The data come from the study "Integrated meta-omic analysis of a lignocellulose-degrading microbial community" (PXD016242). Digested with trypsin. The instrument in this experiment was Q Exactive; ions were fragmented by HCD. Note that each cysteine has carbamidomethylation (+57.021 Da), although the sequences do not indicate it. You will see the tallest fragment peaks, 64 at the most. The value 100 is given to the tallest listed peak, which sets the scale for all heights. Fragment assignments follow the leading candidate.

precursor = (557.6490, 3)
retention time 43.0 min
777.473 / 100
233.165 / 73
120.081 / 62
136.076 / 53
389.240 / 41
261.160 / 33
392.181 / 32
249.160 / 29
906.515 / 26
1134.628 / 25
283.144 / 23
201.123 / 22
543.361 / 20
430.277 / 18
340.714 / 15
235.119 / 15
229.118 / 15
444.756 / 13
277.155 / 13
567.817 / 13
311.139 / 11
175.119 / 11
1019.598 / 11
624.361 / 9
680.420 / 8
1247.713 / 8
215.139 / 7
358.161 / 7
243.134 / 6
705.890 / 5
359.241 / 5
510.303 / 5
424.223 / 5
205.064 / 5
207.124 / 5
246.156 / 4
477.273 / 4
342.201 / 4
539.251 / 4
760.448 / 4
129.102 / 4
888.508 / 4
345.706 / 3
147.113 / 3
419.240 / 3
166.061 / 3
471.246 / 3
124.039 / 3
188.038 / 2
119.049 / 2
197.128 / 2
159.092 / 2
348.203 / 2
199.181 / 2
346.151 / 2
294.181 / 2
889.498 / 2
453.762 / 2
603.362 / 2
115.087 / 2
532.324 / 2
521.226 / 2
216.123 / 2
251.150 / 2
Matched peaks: y_1 at 175.119, y_2 at 246.156, y_3 at 359.241, y_4 at 430.277, y_5 at 543.361, y_6 at 680.420, y_6++ at 340.714, y_7 at 777.473, y_7++ at 389.240, y_8 at 906.515, y_8++ at 453.762, y_9 at 1019.598, y_9++ at 510.303, y_10 at 1134.628, y_10++ at 567.817, y_11 at 1247.713, y_11++ at 624.361, y_12++ at 705.890, b_2 at 261.160, b_3 at 424.223, y_7-NH3 at 760.448, y_8-H2O at 888.508, y_8-H2O++ at 444.756, a_2 at 233.165, internal LD-CO at 201.123, internal PH-CO at 207.124, internal IE-CO at 215.139, internal LD at 229.118, internal PH at 235.119, internal IE at 243.134, internal YL-CO at 249.160, internal HL at 251.150, internal YL at 277.155, internal FY-CO at 283.144, internal FY at 311.139, internal LDI at 342.201, internal PHL at 348.203, internal DIE at 358.161, internal YLD at 392.181, internal PHLA at 419.240, internal LDIE at 471.246, internal PHLAL at 532.324, internal FYLD at 539.251, internal PHLALA at 603.362, imm F at 120.081, imm Y at 136.076
Match: IFYLDIEPHLALAR, 99%
Modifications: none | Calculated mass: 1669.9192 Da | Share of listed intensity explained: 94% | Bond coverage: 12 of 13 | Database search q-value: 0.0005 | From protein: Thymidylate kinase (tmk, B5Y7S6) | Organism: Coprothermobacter proteolyticus | Precursor neutral mass: 1669.925 Da | Order taken from the database: I1-F2